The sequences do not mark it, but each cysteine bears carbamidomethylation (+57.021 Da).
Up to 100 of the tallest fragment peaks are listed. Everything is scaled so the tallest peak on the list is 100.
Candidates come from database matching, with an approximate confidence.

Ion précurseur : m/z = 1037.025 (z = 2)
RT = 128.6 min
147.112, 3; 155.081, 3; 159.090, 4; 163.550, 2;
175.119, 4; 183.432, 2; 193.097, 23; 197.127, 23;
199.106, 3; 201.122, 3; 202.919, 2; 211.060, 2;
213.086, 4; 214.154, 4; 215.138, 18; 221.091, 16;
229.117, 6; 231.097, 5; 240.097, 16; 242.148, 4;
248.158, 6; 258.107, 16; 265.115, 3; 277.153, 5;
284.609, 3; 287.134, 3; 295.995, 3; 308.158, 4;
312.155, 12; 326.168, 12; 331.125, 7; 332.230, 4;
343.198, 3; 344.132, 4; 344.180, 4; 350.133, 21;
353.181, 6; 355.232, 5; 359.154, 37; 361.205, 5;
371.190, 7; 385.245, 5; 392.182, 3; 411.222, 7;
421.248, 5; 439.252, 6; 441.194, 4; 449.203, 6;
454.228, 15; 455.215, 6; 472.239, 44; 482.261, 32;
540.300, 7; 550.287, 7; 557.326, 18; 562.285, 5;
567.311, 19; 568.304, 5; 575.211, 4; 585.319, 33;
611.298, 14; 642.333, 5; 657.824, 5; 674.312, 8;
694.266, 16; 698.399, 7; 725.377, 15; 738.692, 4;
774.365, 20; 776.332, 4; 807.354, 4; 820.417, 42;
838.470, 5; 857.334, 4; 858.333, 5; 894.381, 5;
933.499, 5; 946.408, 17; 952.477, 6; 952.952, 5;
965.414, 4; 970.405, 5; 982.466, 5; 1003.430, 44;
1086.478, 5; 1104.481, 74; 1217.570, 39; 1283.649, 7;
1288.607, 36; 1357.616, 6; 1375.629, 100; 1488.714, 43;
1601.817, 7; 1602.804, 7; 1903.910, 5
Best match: LTEQLISAITGGDYEAYTK
Conf.: 0.99
Also possible: -
Molecular formula: C92H145N21O33
Calculated monoisotopic mass: 2072.0314 Da
Explained intensity: 70%
Bonds covered: 16 of 18
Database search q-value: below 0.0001
Protein match: calcium/calmodulin-dependent protein kinase (MEDL_34569, A0A8S3SJZ9)
Observed mass: 2072.035 Da
Labelled peaks: 147.11 is y(1), 248.16 is y(2), 411.22 is y(3), 482.26 is y(4), 611.30 is y(5), 774.37 is y(6), 946.41 is y(8), 1003.43 is y(9), 1104.48 is y(10), 1217.57 is y(11), 1288.61 is y(12), 1375.63 is y(13), 1488.71 is y(14), 1601.82 is y(15), 215.14 is b(2), 344.18 is b(3), 472.24 is b(4), 585.32 is b(5), 698.40 is b(6), 1086.48 is y(10)-18, 1357.62 is y(13)-18, 197.13 is b(2)-18, 326.17 is b(3)-18, 454.23 is b(4)-18, 455.22 is b(4)-17, 567.31 is b(5)-18, 568.30 is b(5)-17, 838.47 is b(8)-18, 557.33 is a(5), 201.12 is int IS, 213.09 is int TE-18, 214.15 is int QL-28, 231.10 is int TE, 240.10 is int EQ-18, 242.15 is int QL, 258.11 is int EQ, 265.12 is int YT, 331.13 is int TGGD, 343.20 is int AITG, 353.18 is int EQL-18, 355.23 is int QLI, 359.15 is int TEQ, 371.19 is int EQL, 385.25 is int LISA

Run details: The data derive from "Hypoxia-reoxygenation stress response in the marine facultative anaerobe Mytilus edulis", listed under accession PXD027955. This sample is of Mytilus edulis origin. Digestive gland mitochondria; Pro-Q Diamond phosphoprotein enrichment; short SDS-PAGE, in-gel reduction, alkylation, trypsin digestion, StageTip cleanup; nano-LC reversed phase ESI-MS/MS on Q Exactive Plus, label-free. Experimental condition: material: digestive gland mitochondria; extract: phosphoprotein enrichment; treatment: normoxic control. Cleaved with trypsin.